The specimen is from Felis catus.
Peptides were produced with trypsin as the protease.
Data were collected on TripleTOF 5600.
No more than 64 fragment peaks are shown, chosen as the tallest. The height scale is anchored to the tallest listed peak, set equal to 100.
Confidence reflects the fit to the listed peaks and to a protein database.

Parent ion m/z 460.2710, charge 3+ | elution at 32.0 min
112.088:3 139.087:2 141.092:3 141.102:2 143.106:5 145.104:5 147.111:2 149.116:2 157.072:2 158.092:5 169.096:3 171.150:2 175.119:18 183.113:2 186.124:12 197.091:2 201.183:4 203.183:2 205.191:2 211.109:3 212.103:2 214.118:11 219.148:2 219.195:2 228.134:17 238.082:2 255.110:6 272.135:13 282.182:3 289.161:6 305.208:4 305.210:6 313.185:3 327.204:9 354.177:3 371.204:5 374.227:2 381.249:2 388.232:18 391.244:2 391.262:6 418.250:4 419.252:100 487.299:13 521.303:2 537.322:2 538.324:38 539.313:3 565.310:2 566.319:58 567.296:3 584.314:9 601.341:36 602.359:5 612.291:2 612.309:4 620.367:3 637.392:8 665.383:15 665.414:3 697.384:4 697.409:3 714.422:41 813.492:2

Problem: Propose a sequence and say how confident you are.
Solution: (itraq8)-NFVINVVNR
Match confidence: 99%
Close rivals: none

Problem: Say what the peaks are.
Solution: {"Imm-R-17": 112.09, "y1-17": 158.09, "y1": 175.12, "internal NV-28": 186.12, "internal NV": 214.12, "internal IN": 228.13, "y2-17": 272.14, "y2": 289.16, "whole tag": 305.21, "internal NVV": 313.19, "internal VIN": 327.20, "y3-17": 371.20, "y3": 388.23, "a1": 391.26, "b1": 419.25, "y4": 487.30, "a2": 538.32, "b2": 566.32, "y5-17": 584.31, "y5": 601.34, "a3": 637.39, "b3": 665.38, "y6-17": 697.41, "y6": 714.42, "y7": 813.49}

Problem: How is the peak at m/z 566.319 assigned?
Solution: That's b2 at m/z 566.319, in other words the first 2 residues (NF), charge 1+.